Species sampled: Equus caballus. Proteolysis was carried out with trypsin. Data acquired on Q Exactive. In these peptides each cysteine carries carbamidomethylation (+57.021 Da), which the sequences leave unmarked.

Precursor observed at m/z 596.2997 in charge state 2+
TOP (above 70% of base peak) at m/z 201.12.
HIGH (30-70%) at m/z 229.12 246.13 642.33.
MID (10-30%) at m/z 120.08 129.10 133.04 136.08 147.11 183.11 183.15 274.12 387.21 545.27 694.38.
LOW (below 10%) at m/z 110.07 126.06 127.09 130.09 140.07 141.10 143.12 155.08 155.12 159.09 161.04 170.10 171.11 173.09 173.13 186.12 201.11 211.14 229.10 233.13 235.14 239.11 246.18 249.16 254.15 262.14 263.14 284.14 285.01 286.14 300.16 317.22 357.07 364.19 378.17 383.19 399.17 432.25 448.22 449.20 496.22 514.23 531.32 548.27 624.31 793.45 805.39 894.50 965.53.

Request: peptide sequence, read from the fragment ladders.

Since the precursor at m/z 596.2997 has charge 2+, its neutral mass is 1190.585 Da.

The y-ion series, read from the C-terminus, with a start of 19.018 (water plus a proton):
y1 147.11: +128.09 = K
y2 262.14: +115.03 = D
y3 448.22: +186.08 = W
y4 545.27: +97.05 = P
y5 642.33: +97.06 = P
y6 805.39: +163.06 = Y
From the final y ion to the whole peptide (MH+): 386.20 = unidentified residues

b series, read from the N-terminus, beginning at a proton (1.007):
b2 274.12: +273.11 = a gap that fits C(+57.02) + L/I, or S + W (order open)
b3 387.21: +113.09 = L/I

Result: (273.11 Da)LYPPWDK, incomplete where a mass is shown. Mass does not tell L from I, so L stands for either.

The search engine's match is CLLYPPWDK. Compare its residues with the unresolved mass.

Gap 273.11 -> C[Carbamidomethyl]L (273.115)
Peptide mass: 1190.579 Da (calculated).

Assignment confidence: confident, 99%
Assignments:
ion	m/z
y(1)-H2O	129.10
y(1)-NH3	130.09
a(1)	133.04
Y immonium	136.08
y(1)	147.11
W immonium	159.09
a(2)	246.13
y(2)	262.14
b(2)	274.12
b(3)	387.21
internal-PWD	399.17
y(3)	448.22
internal-PPWD	496.22
y(4)	545.27
y(5)-H2O	624.31
y(5)	642.33
y(6)	805.39